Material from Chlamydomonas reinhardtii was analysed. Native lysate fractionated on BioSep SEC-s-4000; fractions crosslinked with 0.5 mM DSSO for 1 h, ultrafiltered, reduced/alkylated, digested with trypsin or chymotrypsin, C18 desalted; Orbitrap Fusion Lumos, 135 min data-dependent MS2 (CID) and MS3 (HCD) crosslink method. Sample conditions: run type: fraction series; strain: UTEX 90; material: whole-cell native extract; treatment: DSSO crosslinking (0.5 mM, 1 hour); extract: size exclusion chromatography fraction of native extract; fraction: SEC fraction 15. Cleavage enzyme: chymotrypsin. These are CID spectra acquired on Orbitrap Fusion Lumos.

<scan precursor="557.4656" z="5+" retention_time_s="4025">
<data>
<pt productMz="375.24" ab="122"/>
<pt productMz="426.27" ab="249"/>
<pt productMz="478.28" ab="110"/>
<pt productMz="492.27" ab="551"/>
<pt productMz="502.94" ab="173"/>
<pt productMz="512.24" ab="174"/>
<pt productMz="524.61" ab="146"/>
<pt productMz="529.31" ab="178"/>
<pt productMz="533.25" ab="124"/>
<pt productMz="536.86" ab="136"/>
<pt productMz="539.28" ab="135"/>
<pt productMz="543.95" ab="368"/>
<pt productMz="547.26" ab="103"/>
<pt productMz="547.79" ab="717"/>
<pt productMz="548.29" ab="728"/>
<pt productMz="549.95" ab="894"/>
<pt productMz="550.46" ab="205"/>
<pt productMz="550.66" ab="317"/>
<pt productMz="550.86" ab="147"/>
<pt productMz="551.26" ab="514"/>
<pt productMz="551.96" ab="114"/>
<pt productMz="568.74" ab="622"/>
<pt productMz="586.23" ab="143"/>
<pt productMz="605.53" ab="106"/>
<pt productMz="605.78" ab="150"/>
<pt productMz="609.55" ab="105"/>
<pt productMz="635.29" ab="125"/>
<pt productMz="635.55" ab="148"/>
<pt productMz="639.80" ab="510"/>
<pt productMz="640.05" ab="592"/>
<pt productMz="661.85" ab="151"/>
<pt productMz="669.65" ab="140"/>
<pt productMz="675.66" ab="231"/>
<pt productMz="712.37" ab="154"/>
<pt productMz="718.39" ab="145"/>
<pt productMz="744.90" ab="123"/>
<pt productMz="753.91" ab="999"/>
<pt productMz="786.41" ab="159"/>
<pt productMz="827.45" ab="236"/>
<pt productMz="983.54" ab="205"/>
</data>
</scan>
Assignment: NLHADAHDFDSHTSDLEEISRKVF
P(correct): 90%
Chemical formula: C120H179N35O42; Theoretical neutral mass: 2782.2947 Da; Precursor error: -1.1 ppm; Share of listed intensity explained: 25%; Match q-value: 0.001; Organism: Chlamydomonas reinhardtii; Measured neutral mass: 2782.292 Da; Residues whose order the peaks leave open: N1-D5, A6-H7, D8-D10, S11-H12, S14-E18, I19-F24
Assigned peaks: 375.24 y6^2 | 661.85 y11^2 | 712.37 y12^2 | 549.95 y14^3 | 675.66 y17^3 | 551.26 b5 | 568.74 b10^2 | 533.25 b5-H2O